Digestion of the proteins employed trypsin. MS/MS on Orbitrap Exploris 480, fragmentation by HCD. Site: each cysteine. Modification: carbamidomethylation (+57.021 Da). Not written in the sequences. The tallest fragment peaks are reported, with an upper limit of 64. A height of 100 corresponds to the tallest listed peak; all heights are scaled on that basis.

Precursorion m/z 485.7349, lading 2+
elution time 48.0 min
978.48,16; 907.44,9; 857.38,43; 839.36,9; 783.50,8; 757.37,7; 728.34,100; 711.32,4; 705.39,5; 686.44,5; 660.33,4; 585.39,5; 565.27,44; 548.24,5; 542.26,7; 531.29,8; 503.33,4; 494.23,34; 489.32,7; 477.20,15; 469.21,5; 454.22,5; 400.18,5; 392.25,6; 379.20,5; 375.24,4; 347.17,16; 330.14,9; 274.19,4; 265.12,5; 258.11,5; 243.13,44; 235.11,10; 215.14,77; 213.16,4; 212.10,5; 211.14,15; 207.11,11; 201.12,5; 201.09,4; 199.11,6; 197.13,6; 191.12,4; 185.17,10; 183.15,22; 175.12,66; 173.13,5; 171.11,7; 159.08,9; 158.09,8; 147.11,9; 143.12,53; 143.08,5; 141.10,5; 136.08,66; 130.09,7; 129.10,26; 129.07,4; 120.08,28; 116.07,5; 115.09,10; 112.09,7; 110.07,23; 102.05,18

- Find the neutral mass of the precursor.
  By the relation M = (m/z − 1.00728) × 2, M is 969.455 Da.

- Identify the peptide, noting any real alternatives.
  #1 IEYAFGDR | almost certain, 99%

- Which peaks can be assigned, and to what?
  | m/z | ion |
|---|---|
| 175.12 | y(1) |
| 347.17 | y(3) |
| 494.23 | y(4) |
| 565.27 | y(5) |
| 728.34 | y(6) |
| 857.38 | y(7) |
| 243.13 | b(2) |
| 158.09 | y(1)-NH3 |
| 330.14 | y(3)-NH3 |
| 477.20 | y(4)-NH3 |
| 548.24 | y(5)-NH3 |
| 839.36 | y(7)-H2O |
| 215.14 | a(2) |
| 207.11 | internal YA-CO |
| 235.11 | internal YA |
| 102.05 | imm. E |
| 112.09 | imm. R-NH3 |
| 120.08 | imm. F |
| 136.08 | imm. Y |

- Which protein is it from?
  Activator of Hsp90 ATPase homologue 1/2-like C-terminal domain-containing protein (Rmet_5065, Q1LD49), residues 79 to 86.

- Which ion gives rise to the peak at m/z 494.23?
  m/z 494.23 is identified as y(4), representing the last 4 residues (FGDR), charge 1+.